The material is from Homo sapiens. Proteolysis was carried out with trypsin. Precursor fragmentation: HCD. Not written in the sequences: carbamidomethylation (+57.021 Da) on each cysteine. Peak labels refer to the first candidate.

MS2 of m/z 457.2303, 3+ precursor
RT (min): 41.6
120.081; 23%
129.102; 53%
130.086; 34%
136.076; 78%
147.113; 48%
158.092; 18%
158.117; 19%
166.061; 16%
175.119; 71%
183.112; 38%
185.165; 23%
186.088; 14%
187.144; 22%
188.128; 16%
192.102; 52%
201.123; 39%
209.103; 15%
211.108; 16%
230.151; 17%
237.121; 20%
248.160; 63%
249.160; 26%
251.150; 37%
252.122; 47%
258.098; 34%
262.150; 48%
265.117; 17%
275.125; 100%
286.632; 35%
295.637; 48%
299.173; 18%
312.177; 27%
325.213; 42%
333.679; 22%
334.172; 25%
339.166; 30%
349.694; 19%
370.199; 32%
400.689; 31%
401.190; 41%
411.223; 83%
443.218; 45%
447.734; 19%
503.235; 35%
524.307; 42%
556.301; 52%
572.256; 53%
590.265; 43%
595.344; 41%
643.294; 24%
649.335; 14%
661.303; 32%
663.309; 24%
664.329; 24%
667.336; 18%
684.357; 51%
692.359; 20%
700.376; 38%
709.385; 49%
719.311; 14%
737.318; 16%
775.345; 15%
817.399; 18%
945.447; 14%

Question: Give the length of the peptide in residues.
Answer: 12 residues long.

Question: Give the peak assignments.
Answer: 147.113 y1 +K; 248.160 y2 +T; 411.223 y3 +Y; 524.307 y4 +L; 595.344 y5 +A; 709.385 y6 +N; 275.125 b2 +HH; 503.235 b4 +ID; 252.122 b4^2; 590.265 b5 +S; 295.637 b5^2; 661.303 b6 +A; 775.345 b7 +N; 129.102 y1-H2O; 130.086 y1-NH3; 230.151 y2-H2O; 692.359 y6-NH3; 370.199 b3-H2O; 572.256 b5-H2O; 286.632 b5-H2O^2; 643.294 b6-H2O; 158.092 internal AN-CO; 186.088 internal AN; 237.121 internal YT-CO; 251.150 internal HI; 265.117 internal YT; 299.173 internal NAL; 136.076 Y immonium

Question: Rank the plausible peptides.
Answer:
#1 HHIDSANALYTK, probability 99%

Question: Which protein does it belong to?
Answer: Ankyrin repeat domain-containing protein 27 (ANKRD27, Q96NW4), residues 173 to 184.

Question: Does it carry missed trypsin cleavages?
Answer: The peptide contains none.

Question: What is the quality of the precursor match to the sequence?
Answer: The calculated m/z equals 457.2335; accordingly, the error equals -7.0 ppm.

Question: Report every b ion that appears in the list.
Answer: b2, b4, b5, b6 and b7.